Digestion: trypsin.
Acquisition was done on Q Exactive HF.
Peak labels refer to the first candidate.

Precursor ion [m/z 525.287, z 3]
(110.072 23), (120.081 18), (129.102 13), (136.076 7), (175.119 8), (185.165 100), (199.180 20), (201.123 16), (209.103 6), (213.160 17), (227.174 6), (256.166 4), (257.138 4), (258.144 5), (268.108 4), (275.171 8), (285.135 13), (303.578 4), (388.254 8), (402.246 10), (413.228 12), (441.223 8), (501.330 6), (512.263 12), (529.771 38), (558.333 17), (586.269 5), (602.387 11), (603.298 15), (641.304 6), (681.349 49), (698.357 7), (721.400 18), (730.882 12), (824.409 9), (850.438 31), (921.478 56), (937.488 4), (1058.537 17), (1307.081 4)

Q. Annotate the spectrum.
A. 175.119 is y1, 402.246 is y3, 558.333 is y5, 721.400 is y6, 850.438 is y7, 921.478 is y8, 1058.537 is y9, 529.771 is y9^2, 603.298 is y10^2, 681.349 is y12^2, 730.882 is y13^2, 213.160 is b2, 185.165 is a2, 209.103 is HA internal, 256.166 is VGV internal, 257.138 is FH-28 internal, 285.135 is FH internal, 441.223 is GVFH internal, 110.072 is Imm-H, 120.081 is Imm-F, 136.076 is Imm-Y

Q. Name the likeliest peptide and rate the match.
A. LVGVFHAEYGVLNR [0.99]

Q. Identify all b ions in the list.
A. b2.